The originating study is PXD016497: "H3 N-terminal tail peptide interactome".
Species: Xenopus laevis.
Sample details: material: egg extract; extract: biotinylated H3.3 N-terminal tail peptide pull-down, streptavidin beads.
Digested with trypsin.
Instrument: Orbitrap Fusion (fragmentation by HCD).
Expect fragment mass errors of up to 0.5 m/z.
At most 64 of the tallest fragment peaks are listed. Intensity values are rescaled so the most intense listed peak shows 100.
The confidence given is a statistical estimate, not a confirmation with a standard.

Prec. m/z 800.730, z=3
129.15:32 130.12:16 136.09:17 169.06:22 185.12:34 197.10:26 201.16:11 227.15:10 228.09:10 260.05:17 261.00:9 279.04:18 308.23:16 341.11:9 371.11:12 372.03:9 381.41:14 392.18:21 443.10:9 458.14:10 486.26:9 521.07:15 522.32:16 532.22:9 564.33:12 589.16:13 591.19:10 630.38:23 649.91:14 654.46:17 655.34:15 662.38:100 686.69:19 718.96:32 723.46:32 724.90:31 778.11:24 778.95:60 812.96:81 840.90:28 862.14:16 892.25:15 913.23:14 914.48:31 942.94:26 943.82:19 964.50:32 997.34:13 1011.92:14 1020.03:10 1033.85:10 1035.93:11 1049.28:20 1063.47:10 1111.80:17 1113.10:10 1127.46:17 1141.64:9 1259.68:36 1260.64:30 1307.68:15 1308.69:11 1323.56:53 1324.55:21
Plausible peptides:
1) LAMQEFMILPVGADSFKEAM(ox)R (99%)
Modifications: oxidation on M20
Backbone bonds with an ion: 8 of 20
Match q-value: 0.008
Labelled peaks: 197.10 (y3++ +AM(ox)R) | 522.32 (y4 +E) | 1127.46 (y10) | 564.33 (y10++) | 1323.56 (y12 +PV) | 662.38 (y12++) | 718.96 (y13++ +L) | 840.90 (y15++ +MI) | 914.48 (y16++ +F) | 185.12 (b2 +LA) | 964.50 (b8) | 1324.55 (y12 13C)